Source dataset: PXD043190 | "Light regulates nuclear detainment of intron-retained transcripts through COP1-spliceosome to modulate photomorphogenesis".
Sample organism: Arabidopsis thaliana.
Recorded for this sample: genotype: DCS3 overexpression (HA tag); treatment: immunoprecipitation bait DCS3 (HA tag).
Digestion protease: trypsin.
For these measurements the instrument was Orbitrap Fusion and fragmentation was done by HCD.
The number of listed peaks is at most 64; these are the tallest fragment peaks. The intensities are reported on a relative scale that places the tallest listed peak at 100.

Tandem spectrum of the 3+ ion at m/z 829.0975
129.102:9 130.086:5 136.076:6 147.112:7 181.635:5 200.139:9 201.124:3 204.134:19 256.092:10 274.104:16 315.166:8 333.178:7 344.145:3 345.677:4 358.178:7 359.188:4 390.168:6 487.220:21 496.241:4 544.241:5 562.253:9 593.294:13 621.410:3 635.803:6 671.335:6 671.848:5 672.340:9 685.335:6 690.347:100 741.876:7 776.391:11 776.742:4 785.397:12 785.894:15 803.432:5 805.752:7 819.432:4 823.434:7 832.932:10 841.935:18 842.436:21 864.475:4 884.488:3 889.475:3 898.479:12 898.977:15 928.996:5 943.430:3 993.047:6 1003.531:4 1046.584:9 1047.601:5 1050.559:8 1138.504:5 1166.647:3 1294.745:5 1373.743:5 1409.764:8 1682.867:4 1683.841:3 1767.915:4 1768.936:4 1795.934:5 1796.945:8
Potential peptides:
  ASDLDKEERPEVLSLLPPYEGK [toss-up]
  ASDLDKEERPEVLSLIPPYEGK [toss-up]
Measured neutral mass: 2484.271 Da
Ions assigned, taking the likeliest candidate:
129.102 9 y1-H2O
130.086 5 y1-NH3
136.076 6 immonium Y
147.112 7 y1
181.635 5 unknown
200.139 9 unknown
201.124 3 int(LS)
204.134 19 y2
256.092 10 b3-H2O
274.104 16 b3
315.166 8 y3-H2O
333.178 7 y3
344.145 3 int(DLD)
345.677 4 y6^2+
358.178 7 int(PPY)
359.188 4 unknown
390.168 6 int(PYE)
487.220 21 int(PPYE)
496.241 4 y4
544.241 5 int(PPYEG)
562.253 9 unknown
593.294 13 y5
621.410 3 unknown
635.803 6 b11^2+
671.335 6 unknown
671.848 5 unknown
672.340 9 y6-H2O
685.335 6 b12^2+
690.347 100 y6
741.876 7 b13^2+
776.391 11 b14-H2O^2+
776.742 4 unknown
785.397 12 b14^2+
785.894 15 b14^2+ iso1
803.432 5 y7
805.752 7 unknown
819.432 4 unknown
823.434 7 unknown
832.932 10 b15-H2O^2+
841.935 18 b15^2+
842.436 21 b15^2+ iso1
864.475 4 unknown
884.488 3 unknown
889.475 3 b16-H2O^2+
898.479 12 b16^2+
898.977 15 b16^2+ iso1
928.996 5 unknown
943.430 3 unknown
993.047 6 unknown
1003.531 4 unknown
1046.584 9 unknown
1047.601 5 unknown
1050.559 8 unknown
1138.504 5 unknown
1166.647 3 unknown
1294.745 5 unknown
1373.743 5 unknown
1409.764 8 unknown
1682.867 4 b15
1683.841 3 unknown
1767.915 4 unknown
1768.936 4 unknown
1795.934 5 b16
1796.945 8 b16 iso1